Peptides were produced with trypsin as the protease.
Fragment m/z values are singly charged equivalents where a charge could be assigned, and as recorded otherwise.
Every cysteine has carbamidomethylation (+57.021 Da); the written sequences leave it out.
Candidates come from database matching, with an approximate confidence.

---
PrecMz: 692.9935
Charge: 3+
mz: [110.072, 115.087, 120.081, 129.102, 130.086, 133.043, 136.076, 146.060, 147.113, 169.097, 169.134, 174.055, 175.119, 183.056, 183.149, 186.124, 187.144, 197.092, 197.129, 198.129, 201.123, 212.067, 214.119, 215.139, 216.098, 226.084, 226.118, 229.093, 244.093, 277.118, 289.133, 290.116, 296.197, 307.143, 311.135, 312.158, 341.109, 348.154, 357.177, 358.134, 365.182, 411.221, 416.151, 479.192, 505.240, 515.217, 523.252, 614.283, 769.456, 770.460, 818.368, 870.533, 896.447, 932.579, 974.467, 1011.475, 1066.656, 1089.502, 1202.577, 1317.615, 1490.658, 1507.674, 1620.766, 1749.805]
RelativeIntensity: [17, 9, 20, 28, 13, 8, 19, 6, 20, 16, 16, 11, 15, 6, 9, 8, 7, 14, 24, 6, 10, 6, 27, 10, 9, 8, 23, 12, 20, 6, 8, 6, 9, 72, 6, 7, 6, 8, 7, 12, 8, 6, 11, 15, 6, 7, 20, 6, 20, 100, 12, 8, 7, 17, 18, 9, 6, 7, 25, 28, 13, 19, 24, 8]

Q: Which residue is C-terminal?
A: Residue: lysine (K).

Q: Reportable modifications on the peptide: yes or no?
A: Affirmative: oxidation to kynurenine on W6.

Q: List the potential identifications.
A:
1) VNNELW[+3.9949]DLDRPLEGDCK 90%

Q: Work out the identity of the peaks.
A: 129.102: y1-H2O | 130.086: y1-NH3 | 133.043: imm C(cam) | 147.113: y1 | 186.124: a2 | 197.092: b2-NH3 | 214.119: b2 | 289.133: y2-H2O | 290.116: y2-NH3 | 307.143: y2 | 311.135: b3-NH3 | 357.177: internal NEL | 358.134: internal NNE | 479.192: y4 | 818.368: y7 | 974.467: y8 | 1089.502: y9 | 1202.577: y10 | 1317.615: y11 | 1490.658: y12-NH3 | 1507.674: y12 | 1620.766: y13 | 1749.805: y14

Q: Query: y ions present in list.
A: y1, y2, y4, y7, y8, y9, y10, y11, y12, y13 and y14.

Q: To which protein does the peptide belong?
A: threonine--tRNA ligase (LOC118265931, A0A9R0DP05, Spodoptera frugiperda), residues 124 to 140 (shared; other genes: 1).

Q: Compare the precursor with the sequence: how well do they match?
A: Expected m/z 692.9933; deviation +0.2 ppm.

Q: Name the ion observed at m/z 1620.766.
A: The ion y13 gives the peak at m/z 1620.766; it corresponds to the last 13 residues (LWDLDRPLEGDCK), charge 1+.